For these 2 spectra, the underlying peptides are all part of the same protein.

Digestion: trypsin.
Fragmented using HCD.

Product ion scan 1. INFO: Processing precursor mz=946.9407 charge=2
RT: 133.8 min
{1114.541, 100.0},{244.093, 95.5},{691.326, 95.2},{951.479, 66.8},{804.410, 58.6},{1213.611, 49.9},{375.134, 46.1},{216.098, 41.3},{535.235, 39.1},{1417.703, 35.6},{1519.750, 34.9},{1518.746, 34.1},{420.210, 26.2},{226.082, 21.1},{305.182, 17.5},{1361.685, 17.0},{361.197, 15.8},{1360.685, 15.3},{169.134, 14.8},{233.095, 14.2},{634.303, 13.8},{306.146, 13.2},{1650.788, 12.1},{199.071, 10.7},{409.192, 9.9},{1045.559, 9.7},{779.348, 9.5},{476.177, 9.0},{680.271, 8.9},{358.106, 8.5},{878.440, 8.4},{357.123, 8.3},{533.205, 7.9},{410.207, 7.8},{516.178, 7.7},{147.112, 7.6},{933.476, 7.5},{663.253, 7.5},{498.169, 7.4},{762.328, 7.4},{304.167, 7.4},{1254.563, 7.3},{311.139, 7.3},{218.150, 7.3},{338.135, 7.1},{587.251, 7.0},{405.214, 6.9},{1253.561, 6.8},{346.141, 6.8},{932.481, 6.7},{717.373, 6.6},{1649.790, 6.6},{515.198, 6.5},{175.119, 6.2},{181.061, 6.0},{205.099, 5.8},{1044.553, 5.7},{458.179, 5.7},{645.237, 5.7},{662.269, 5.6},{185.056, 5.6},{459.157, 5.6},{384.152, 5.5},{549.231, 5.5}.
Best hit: NEMTGFVYFLGVDDSAK
ID confidence: confident, 99%
Close rivals: -
Peak annotations:
1114.54 → y10
244.09 → b2
691.33 → y7
951.48 → y9
804.41 → y8
1213.61 → y11
375.13 → b3
216.10 → a2
535.24 → y5
1417.70 → y13
1519.75 → y14 isotope
1518.75 → y14
420.21 → y4
226.08 → b2-H2O
305.18 → y3
1361.69 → y12 isotope
1360.69 → y12
233.10 → int. MT
634.30 → y6
306.15 → int. TGF
1650.79 → y15 isotope
476.18 → b4
680.27 → b6
358.11 → b3-NH3
357.12 → b3-H2O
533.21 → b5
410.21 → int. FVY
516.18 → b5-NH3
147.11 → y1
933.48 → y9-H2O
304.17 → int. GFV
311.14 → int. YF
218.15 → y2
405.21 → int. TGFV
1649.79 → y15
205.10 → int. GF
459.16 → b4-NH3

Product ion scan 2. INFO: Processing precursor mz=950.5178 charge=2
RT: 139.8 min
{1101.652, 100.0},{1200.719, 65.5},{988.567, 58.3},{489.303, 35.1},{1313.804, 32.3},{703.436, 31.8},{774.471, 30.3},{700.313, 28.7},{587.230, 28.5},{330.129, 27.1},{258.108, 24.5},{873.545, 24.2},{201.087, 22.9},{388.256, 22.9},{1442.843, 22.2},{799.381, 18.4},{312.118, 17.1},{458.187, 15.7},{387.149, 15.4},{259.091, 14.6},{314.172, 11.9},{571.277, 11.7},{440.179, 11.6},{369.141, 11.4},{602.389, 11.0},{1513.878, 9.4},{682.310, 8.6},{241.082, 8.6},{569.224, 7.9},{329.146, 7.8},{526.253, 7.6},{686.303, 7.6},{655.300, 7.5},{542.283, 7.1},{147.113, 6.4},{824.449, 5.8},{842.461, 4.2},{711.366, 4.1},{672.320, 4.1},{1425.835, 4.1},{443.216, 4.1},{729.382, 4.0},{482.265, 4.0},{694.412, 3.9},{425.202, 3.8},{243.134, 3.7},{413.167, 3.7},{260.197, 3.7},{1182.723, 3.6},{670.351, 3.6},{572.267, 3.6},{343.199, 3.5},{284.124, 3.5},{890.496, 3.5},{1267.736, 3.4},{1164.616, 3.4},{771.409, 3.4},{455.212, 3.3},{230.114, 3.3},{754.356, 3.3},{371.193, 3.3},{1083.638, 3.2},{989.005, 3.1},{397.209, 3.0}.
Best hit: GAEEAELVIDVATLTGAIK
ID confidence: confident, 99%
Close rivals: -
Peak annotations:
1101.65 → y11
1200.72 → y12
988.57 → y10
489.30 → y5
1313.80 → y13
703.44 → y7
774.47 → y8
700.31 → b7
587.23 → b6
330.13 → int. AEE
258.11 → b3
873.55 → y9
201.09 → int. AE
388.26 → y4
1442.84 → y14
799.38 → b8
312.12 → int. AEE-H2O
458.19 → b5
387.15 → b4
259.09 → int. EE
314.17 → int. AEL
440.18 → b5-H2O
369.14 → b4-H2O
602.39 → y6
1513.88 → y15
682.31 → b7-H2O
241.08 → int. EE-H2O
569.22 → b6-H2O
147.11 → y1
672.32 → a7
443.22 → int. EAEL
243.13 → int. EL
260.20 → y2
343.20 → int. LTGA
230.11 → a3
1083.64 → y11-H2O

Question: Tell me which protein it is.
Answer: Aminopeptidase (B9G79_06505, A0A1Z3N6X9, Bdellovibrio bacteriovorus).

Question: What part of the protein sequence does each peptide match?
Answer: NEMTGFVYFLGVDDSAK (34-50), GAEEAELVIDVATLTGAIK (379-397).

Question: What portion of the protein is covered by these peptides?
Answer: Together they cover 36 out of 514 residues (7%).